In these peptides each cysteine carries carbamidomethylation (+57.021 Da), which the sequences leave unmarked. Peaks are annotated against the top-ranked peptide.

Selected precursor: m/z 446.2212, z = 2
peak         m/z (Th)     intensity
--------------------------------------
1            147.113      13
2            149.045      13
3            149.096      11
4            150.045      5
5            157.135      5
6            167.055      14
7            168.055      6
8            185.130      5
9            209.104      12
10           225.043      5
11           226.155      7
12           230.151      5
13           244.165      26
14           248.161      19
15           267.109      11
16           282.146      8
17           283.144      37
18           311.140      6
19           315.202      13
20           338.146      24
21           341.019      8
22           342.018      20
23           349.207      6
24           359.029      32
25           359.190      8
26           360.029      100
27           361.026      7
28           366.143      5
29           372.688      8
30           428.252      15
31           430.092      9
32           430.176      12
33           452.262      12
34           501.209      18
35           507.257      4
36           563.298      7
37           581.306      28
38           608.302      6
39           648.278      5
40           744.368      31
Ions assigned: y1 147.113, y2-H2O 226.155, y2 244.165, a2 283.144, b2 311.140, y3 315.202, internal-EHA 338.146, y6(2+) 372.688, internal-YEH 430.176, y4 452.262, internal-YEHA 501.209, y5-H2O 563.298, y5 581.306, b5 648.278, y6 744.368
Best hit: FYEHAPK
Match probability: 99%
Chemical formula: C43H58N10O11
Theoretical neutral mass: 890.4287 Da
Matched intensity: 42%
Cleavages seen: 6 of 6
From protein: Complement C3 (C3, P01027)
Species: Mus musculus
Observed mass: 890.428 Da
Termini: one end was not made by the enzyme
Order not shown by the fragments: none

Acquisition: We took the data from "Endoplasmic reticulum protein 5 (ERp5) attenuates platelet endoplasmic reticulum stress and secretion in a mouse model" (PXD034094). Organism(s): Mus musculus. Peptides were produced with trypsin as the protease. Mass spectrometer: Q Exactive HF. Fragmentation method: HCD.